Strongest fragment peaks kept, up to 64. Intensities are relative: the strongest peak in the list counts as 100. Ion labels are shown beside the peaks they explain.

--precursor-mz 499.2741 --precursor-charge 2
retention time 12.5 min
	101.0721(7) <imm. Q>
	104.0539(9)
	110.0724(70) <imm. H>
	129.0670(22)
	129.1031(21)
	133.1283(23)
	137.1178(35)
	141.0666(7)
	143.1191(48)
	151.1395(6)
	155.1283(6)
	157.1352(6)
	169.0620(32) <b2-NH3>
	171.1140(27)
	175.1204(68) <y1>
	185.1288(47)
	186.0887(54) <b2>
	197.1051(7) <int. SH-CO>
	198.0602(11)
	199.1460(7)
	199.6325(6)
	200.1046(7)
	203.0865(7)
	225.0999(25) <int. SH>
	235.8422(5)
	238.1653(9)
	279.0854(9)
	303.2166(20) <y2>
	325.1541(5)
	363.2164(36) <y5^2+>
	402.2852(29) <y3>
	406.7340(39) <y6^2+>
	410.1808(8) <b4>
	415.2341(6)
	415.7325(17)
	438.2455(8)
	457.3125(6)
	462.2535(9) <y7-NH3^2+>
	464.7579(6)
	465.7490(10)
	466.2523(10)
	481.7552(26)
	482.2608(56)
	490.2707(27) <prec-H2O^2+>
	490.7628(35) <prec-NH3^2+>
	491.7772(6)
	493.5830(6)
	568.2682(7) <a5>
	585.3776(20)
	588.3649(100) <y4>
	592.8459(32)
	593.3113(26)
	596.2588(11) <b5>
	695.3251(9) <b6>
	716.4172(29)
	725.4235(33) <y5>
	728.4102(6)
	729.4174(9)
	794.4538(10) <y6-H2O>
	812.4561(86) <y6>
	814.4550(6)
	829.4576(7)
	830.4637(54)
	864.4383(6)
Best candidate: GQSHWVKR
Conf.: near certain, 99%
PTMs: none | Chemical formula: C44H68N16O11 | Matched intensity: 52% | Protein's organism: Homo sapiens

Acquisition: Species of origin: Homo sapiens. Digestion protease: trypsin. Frag. method: HCD.